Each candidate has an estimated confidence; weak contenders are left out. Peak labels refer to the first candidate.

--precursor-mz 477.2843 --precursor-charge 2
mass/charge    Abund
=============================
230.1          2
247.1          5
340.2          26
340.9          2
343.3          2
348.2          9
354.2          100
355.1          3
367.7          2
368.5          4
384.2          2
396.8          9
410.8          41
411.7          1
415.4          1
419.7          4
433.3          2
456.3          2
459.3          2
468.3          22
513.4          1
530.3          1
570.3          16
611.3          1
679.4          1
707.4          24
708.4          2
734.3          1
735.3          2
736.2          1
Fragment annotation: 247.1 is y2, 570.3 is b4, 707.4 is b5, 354.2 is b5++, 410.8 is b6++, 468.3 is precursor-H2O++, 708.4 is b5 iso1
Rank 1: (+229.16)-ILGGHLD (0.99)
Elemental formula: C40[13C]4H73N10[15N]O12
Theoretical neutral mass: 952.5545 Da
Matched intensity: 72%
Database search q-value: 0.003
Stretches of unproven order: I1-G4

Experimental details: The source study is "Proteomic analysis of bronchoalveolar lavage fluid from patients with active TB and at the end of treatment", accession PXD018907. The sample analysed here came from Homo sapiens. Experimental condition: material: bronchoalveolar lavage fluid supernatant; mixed groups: active TB pretreatment and end of treatment in one TMT set; extract: albumin and IgG depleted, C18 StageTip fractionated peptides; fraction: fraction 2. Digestion of the proteins employed trypsin. Instrument used: Orbitrap Fusion Lumos. Fragmentation used: CID. Fragment m/z values are accurate only to about 0.5.